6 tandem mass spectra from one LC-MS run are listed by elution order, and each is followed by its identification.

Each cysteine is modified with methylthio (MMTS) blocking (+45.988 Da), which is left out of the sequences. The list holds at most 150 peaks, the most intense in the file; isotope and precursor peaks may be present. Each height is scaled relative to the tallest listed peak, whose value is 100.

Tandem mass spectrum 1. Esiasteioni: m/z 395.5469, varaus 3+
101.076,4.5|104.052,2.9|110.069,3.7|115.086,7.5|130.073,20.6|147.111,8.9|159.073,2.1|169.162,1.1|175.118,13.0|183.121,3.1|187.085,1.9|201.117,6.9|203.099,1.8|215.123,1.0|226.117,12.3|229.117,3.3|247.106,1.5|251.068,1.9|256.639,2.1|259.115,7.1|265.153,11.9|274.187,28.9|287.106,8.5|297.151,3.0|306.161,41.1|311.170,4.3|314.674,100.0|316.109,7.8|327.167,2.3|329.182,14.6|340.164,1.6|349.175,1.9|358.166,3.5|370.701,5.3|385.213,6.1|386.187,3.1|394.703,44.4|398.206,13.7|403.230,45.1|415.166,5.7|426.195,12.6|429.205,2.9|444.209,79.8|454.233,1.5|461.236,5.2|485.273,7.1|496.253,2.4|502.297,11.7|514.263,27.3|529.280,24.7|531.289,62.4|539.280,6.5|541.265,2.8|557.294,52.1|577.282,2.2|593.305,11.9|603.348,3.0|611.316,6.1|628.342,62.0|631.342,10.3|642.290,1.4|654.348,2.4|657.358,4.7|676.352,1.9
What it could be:
1. KAEDIPQEVR | 99%
Theoretical neutral mass: 1183.6197 Da | Bonds covered: 7 of 9 | Observed mass: 1183.619 Da | Stretches of unproven order: K1-E3
Assigned peaks: y1+ 175.12, PQ internal 226.12, DI internal 229.12, y2+ 274.19, y5-NH3++ 306.16, b3-H2O+ 311.17, y5++ 314.67, b3+ 329.18, y3+ 403.23, b4-H2O+ 426.20, b4+ 444.21, DIPQ internal 454.23, y4-NH3+ 514.26, y4+ 531.29, b5-H2O+ 539.28, b5+ 557.29, y5-NH3+ 611.32, y5+ 628.34, b6+ 654.35

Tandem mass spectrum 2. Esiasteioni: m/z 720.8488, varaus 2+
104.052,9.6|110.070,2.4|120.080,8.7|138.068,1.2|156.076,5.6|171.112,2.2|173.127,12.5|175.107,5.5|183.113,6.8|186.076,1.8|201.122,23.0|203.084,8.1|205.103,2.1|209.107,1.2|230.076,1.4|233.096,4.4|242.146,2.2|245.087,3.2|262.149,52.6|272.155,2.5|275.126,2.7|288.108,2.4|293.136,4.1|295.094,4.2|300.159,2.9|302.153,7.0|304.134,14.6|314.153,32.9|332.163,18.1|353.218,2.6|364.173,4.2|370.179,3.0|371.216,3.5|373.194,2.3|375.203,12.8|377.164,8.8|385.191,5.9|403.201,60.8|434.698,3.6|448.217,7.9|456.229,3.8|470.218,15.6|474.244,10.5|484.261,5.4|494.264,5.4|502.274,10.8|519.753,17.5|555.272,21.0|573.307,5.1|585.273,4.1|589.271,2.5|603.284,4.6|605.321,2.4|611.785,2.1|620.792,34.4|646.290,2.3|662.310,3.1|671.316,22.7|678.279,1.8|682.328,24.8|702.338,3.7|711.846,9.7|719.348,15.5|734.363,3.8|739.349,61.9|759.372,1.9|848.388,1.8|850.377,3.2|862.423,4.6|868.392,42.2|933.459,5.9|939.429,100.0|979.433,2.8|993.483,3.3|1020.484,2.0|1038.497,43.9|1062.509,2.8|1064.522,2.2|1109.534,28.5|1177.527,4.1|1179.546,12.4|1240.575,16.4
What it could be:
1. VTMAVAEGPHADSR | 99%
Theoretical neutral mass: 1439.6827 Da | Bonds covered: 12 of 13 | Species: Heligmosomoides polygyrus | Observed mass: 1439.683 Da | Stretches of unproven order: S13-R14
Assigned peaks: immonium M 104.05, immonium H 110.07, AV internal 171.11, a2+ 173.13, b2-H2O+ 183.11, b2+ 201.12, MA internal 203.08, TM-CO internal 205.10, TM internal 233.10, y2+ 262.15, MAV internal 302.15, TMA internal 304.13, b3-H2O+ 314.15, b3+ 332.16, y7++ 370.18, b4-H2O+ 385.19, b4+ 403.20, y8++ 434.70, y4+ 448.22, y9++ 470.22, b5-H2O+ 484.26, b5+ 502.27, y10++ 519.75, y11++ 555.27, b6+ 573.31, y5+ 585.27, y12-H2O++ 611.79, y12++ 620.79, y13-H2O++ 662.31, y13++ 671.32, y6+ 682.33, parent-H2O++ 711.85, y7+ 739.35, b8+ 759.37, y8-H2O+ 850.38, y8+ 868.39, y9+ 939.43, b10+ 993.48, y10-H2O+ 1020.48, y10+ 1038.50, b11+ 1064.52, y11+ 1109.53, b12+ 1179.55, y12+ 1240.58

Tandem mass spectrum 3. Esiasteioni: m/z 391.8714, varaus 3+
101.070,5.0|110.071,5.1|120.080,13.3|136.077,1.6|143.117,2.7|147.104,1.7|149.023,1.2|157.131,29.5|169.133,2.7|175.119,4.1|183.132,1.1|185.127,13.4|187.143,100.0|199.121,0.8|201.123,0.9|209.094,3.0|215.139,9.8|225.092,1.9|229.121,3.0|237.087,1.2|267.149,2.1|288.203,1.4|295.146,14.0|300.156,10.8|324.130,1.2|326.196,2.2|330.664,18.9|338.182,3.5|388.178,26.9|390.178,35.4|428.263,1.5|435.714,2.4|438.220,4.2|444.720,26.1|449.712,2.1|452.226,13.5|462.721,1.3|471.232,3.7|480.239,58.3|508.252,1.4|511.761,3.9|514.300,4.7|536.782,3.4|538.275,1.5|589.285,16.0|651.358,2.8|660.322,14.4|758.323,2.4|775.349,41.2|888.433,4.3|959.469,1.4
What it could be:
1. TIALDAHNYR | 99%
Theoretical neutral mass: 1172.5938 Da | Bonds covered: 9 of 9 | Species: Heligmosomoides polygyrus | Observed mass: 1172.592 Da | Stretches of unproven order: none
Assigned peaks: immonium H 110.07, immonium Y 136.08, y1+ 175.12, IA internal 185.13, a2+ 187.14, b2+ 215.14, y4++ 295.15, ALD internal 300.16, DAH internal 324.13, y5++ 330.66, y2+ 338.18, y6++ 388.18, y7-H2O++ 435.71, y7++ 444.72, y3+ 452.23, y8-H2O++ 471.23, y8++ 480.24, y9++ 536.78, y4+ 589.29, y5+ 660.32, y6-NH3+ 758.32, y6+ 775.35, y7+ 888.43, y8+ 959.47

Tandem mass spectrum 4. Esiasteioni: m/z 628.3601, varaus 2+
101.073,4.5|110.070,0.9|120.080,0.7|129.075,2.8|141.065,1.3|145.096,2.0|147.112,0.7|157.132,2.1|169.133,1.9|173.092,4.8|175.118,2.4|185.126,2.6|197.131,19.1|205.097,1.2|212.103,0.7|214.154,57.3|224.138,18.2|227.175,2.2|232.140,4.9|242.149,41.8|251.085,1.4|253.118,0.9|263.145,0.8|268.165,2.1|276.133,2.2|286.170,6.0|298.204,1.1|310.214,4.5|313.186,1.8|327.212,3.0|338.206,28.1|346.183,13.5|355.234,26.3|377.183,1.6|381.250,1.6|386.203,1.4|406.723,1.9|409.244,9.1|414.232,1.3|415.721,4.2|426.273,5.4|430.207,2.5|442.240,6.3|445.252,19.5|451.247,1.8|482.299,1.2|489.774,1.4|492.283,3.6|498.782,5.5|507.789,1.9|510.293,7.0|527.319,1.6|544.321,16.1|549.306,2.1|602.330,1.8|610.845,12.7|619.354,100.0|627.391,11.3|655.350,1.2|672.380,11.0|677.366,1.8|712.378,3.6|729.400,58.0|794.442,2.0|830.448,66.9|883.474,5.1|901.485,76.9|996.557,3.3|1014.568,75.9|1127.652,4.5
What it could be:
1. QLLATGQVVNGR | 99%
Theoretical neutral mass: 1254.7044 Da | Bonds covered: 11 of 11 | Observed mass: 1254.706 Da | Stretches of unproven order: none
Assigned peaks: a1+ 101.07, AT-CO internal 145.10, LA-CO internal 157.13, AT internal 173.09, y1+ 175.12, LA internal 185.13, a2+ 214.15, b2-H2O+ 224.14, LL internal 227.18, y2+ 232.14, b2+ 242.15, VVN internal 313.19, b3-NH3+ 338.21, y3+ 346.18, b3+ 355.23, TGQV internal 386.20, y8-H2O++ 406.72, b4-NH3+ 409.24, b4+ 426.27, y9-H2O++ 442.24, y4+ 445.25, y9++ 451.25, y10-H2O++ 498.78, y10++ 507.79, b5-NH3+ 510.29, b5+ 527.32, y5+ 544.32, parent-H2O++ 619.35, y6-NH3+ 655.35, y6+ 672.38, y7-NH3+ 712.38, y7+ 729.40, b8-NH3+ 794.44, y8+ 830.45, y9-H2O+ 883.47, y9+ 901.49, y10-H2O+ 996.56, y10+ 1014.57, y11+ 1127.65

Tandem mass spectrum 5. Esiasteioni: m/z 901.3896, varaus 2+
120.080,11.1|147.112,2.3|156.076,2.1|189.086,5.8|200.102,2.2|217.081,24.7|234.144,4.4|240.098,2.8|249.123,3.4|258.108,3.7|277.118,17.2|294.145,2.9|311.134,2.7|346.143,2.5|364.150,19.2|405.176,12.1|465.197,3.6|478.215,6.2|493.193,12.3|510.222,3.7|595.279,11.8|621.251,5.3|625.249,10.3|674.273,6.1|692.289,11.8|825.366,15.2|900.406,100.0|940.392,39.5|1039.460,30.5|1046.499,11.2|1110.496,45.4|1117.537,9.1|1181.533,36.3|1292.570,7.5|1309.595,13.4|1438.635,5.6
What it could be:
1. SEFEQAAVDSIM(+15.99)DESK | 99%
Theoretical neutral mass: 1800.7724 Da | Bonds covered: 12 of 15 | Species: Heligmosomoides polygyrus | Observed mass: 1800.765 Da | Stretches of unproven order: S1-E2, S10-I11, D13-E14
Assigned peaks: immonium F 120.08, y1+ 147.11, a2+ 189.09, QA internal 200.10, b2+ 217.08, y2+ 234.14, EQ-H2O internal 240.10, EF-CO internal 249.12, EQ internal 258.11, EF internal 277.12, b3-H2O+ 346.14, b3+ 364.15, FEQ internal 405.18, a4+ 465.20, y4+ 478.22, b4+ 493.19, b5+ 621.25, y5+ 625.25, b6-H2O+ 674.27, b6+ 692.29, y7+ 825.37, y8+ 940.39, y9+ 1039.46, y10-CH4SO+ 1046.50, y10+ 1110.50, y11-CH4SO+ 1117.54, y11+ 1181.53, y12-NH3+ 1292.57, y12+ 1309.60, y13+ 1438.64

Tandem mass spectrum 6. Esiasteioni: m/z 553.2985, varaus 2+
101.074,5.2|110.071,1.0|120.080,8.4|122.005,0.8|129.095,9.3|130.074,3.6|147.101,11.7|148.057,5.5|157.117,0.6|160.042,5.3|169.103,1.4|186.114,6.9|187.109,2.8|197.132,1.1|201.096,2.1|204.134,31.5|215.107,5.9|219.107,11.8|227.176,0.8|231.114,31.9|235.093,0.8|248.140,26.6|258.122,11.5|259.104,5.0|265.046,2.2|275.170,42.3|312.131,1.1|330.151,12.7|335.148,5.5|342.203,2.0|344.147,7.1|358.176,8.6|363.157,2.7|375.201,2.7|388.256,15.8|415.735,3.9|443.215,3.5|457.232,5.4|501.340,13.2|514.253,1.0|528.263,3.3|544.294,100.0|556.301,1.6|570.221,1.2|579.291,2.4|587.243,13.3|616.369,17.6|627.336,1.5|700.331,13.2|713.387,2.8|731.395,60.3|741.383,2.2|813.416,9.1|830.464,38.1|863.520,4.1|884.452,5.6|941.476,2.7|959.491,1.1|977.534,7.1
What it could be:
1. QFVDDLLAGK | 99%
Theoretical neutral mass: 1104.5815 Da | Bonds covered: 9 of 9 | Species: Heligmosomoides polygyrus | Observed mass: 1104.582 Da | Stretches of unproven order: none
Assigned peaks: immonium F 120.08, y2-NH3+ 187.11, y2+ 204.13, LL internal 227.18, a2+ 248.14, b2-H2O+ 258.12, b2-NH3+ 259.10, y3+ 275.17, DLL internal 342.20, DDL internal 344.15, b3-NH3+ 358.18, b3+ 375.20, y4+ 388.26, y8++ 415.74, VDDL internal 443.22, DDLL internal 457.23, y5+ 501.34, parent-H2O++ 544.29, b5-H2O+ 587.24, y6+ 616.37, b6-H2O+ 700.33, y7-H2O+ 713.39, y7+ 731.40, b7-H2O+ 813.42, y8+ 830.46, b8-H2O+ 884.45, b9-H2O+ 941.48, b9+ 959.49, y9+ 977.53

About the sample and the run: Organism(s): Heligmosomoides polygyrus bakeri. The study compares the excretory-secretory proteins of Heligmosomoides polygyrus bakeri fourth-stage larvae, males and females, that developed in mice with dextran sulphate sodium-induced colitis or in untreated control mice. Larvae were collected six days after infection, cultured by sex, and their secreted proteins identified by LC-MS/MS. Conditions of this sample: material: excretory-secretory products; time: L4 stage (6 days post infection). Proteolysis: trypsin. Instrument of acquisition: LTQ Orbitrap Elite.